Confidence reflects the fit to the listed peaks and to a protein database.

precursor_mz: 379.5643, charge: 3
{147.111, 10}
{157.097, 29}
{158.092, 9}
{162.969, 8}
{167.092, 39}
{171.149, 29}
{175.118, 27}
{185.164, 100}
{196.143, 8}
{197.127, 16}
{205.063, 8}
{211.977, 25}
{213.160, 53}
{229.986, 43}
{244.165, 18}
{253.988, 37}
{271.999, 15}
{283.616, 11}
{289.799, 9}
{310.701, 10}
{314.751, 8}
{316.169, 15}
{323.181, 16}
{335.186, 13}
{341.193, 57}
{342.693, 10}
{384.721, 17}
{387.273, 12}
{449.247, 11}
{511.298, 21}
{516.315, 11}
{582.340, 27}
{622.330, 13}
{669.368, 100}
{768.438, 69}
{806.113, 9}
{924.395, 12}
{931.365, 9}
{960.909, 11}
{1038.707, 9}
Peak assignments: 147.111: y1, 157.097: b2, 323.181: y2-H2O, 335.186: y6^2, 341.193: y2, 384.721: y7^2, 511.298: y4, 582.340: y5, 669.368: y6, 768.438: y7
Likeliest peptide: GVLVVSAAVH[Carbamidomethyl]K (prob. 90%)
Mods: carbamidomethylation on H10
Chemical formula: C51H89N15O14
Share of listed intensity explained: 38%
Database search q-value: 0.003

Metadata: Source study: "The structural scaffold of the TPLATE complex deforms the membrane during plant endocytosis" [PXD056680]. The sample analysed here came from Arabidopsis thaliana. The proteins had been digested by trypsin.